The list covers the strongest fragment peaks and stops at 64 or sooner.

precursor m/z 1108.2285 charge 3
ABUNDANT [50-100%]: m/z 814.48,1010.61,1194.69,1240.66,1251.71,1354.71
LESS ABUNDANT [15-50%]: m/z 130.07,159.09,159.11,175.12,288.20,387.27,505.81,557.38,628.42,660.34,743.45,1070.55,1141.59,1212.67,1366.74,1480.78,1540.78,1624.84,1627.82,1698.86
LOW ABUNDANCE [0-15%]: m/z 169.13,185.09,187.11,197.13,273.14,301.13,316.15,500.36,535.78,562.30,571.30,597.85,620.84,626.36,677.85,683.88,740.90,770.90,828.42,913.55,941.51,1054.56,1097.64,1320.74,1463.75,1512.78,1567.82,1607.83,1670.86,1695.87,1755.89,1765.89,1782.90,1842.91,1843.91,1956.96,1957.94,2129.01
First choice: SVESTRPALEAVNWSAGSNN[+0.9840]GPSPVADAGLVLR
Estimated confidence: confident, 98%
Elemental formula: C142H228N42O50; Matched intensity: 96%; Bonds covered: 28 of 32; Protein's organism: Trichoplusia ni; Precursor neutral mass: 3321.664 Da; Order not fixed by the main ion series: S1-V2, S4-R6, P7-A8
Fragment assignments: 175.12: y1 +R; 288.20: y2 +L; 387.27: y3 +V; 500.36: y4 +L; 557.38: y5 +G; 628.42: y6 +A; 743.45: y7 +D; 814.48: y8 +A; 913.55: y9 +V; 1010.61: y10 +P; 505.81: y10^2; 1097.64: y11 +S; 1194.69: y12 +P; 597.85: y12^2; 1251.71: y13 +G; 626.36: y13^2; 1366.74: y14 +N[+0.9840]; 683.88: y14^2; 1480.78: y15 +N; 740.90: y15^2; 1567.82: y16 +S; 1624.84: y17 +G; 1695.87: y18 +A; 1782.90: y19 +S; 187.11: b2 +SV; 316.15: b3 +E; 660.34: b6 +STR; 828.42: b8 +PA; 941.51: b9 +L; 1070.55: b10 +E; 535.78: b10^2; 1141.59: b11 +A; 571.30: b11^2; 1240.66: b12 +V; 620.84: b12^2; 1354.71: b13 +N; 677.85: b13^2; 1540.78: b14 +W; 770.90: b14^2; 1627.82: b15 +S; 1698.86: b16 +A; 1755.89: b17 +G; 1842.91: b18 +S; 1956.96: b19 +N; 2129.01: b21 +N[+0.9840]G; 1463.75: y15-NH3; 1765.89: y19-NH3; 562.30: b11-H2O^2; 159.11: a2; 1212.67: a12; 1512.78: a14; 1670.86: a16; 169.13: internal PV-CO; 185.09: internal PS; 197.13: internal PV; 273.14: internal NW-CO; 301.13: internal NW; 159.09: imm W; 1843.91: b18 iso1

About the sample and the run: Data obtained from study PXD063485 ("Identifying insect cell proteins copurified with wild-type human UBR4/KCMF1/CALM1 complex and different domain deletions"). The sample is from Trichoplusia ni. The sample: strain: High Five cells; material: purified recombinant human UBR4/KCMF1/CALM1 complex with copurified insect proteins; extract: HisTrap affinity and size-exclusion purification. The protease used was trypsin. MS2 spectra: HCD, acquired on Orbitrap Exploris 480.